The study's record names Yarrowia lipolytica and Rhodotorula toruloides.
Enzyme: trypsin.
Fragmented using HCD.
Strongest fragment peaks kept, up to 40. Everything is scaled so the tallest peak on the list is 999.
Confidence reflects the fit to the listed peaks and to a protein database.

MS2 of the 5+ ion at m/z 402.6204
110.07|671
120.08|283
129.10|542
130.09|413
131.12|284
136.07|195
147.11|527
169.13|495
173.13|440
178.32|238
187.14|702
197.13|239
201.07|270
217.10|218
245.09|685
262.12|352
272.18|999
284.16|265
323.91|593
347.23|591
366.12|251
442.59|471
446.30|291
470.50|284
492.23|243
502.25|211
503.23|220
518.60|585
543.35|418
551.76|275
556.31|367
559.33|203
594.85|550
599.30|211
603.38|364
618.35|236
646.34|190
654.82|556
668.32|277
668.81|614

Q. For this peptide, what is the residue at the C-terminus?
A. That is lysine (K).

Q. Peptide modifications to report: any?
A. Yes. What should be reported: N-ethylmaleimide on C5.

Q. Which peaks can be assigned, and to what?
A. 147.11 is y1; 347.23 is y3; 446.30 is y4; 543.35 is y5; 272.18 is y5++; 559.33 is y10++; 594.85 is y11++; 442.59 is y12+++; 518.60 is y13+++; 129.10 is y1-H2O; 130.09 is y1-NH3; 284.16 is internal PVS; 110.07 is imm(H)

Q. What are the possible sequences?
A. LQTLC[Nethylmaleimide]HASRPPHPVSLK
P(correct): 99%
Alternative assignments: -

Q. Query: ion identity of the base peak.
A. m/z 272.18 = y5++; the last 5 residues (PVSLK), charge 2+.

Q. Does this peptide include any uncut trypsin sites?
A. Missed sites: 0.